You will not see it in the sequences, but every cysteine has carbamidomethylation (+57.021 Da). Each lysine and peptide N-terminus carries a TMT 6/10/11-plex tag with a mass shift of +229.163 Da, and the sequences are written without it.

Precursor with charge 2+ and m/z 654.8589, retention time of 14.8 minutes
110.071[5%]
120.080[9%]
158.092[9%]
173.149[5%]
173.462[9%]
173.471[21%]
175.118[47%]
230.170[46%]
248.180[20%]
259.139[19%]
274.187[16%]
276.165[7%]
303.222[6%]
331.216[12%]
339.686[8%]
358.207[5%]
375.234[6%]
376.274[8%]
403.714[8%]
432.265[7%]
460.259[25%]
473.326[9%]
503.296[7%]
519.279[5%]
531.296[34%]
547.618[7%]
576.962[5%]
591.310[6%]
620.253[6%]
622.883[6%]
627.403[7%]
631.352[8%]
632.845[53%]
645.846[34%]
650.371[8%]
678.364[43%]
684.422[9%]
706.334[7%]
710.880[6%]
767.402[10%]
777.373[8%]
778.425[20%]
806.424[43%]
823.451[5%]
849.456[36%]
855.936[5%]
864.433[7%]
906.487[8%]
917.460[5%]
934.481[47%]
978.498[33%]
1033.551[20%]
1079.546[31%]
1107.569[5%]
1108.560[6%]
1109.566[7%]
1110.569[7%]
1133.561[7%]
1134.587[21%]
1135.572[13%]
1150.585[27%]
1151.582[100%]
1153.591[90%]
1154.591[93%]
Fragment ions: 120.08: imm F, 158.09: y1-NH3, 175.12: y1, 230.17: cleaved tag, 259.14: y2-NH3, 276.17: y2, 303.22: a1, 331.22: b1, 358.21: y3-NH3, 375.23: y3, 432.27: a2, 460.26: b2, 503.30: y4, 531.30: b3, 631.35: y5, 645.85: parent-H2O 2+, 650.37: a4, 678.36: b4, 778.43: y6, 806.42: b5, 849.46: y7, 906.49: a6, 917.46: b6-NH3, 934.48: b6, 978.50: y8, 1033.55: b7, 1134.59: b8
Rank 1: TEAFQQVTR
Est. probability: 99%
Mods: only the fixed ones | Molecular formula: C54[13C]4H94N15[15N]O18 | Theoretical neutral mass: 1307.7037 Da | Share of listed intensity explained: 47% | From protein: Glycogen debranching enzyme (CTHT_0056040, G0SC60) | Location: 1491-1499 | Protein's organism: Chaetomium thermophilum

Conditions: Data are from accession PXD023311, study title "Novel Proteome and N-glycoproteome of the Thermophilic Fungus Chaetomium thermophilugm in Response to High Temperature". The sample derives from Thermochaetoides thermophila. The sample: strain: CGMCC 3.17990; material: mycelium; medium: CCM medium; time: 3 days growth; temperature: 30, 50 and 55 °C mixed in one TMT set; fraction: 6. Protease: trypsin. Peptides were fragmented with HCD and the spectra were recorded on Q Exactive Plus.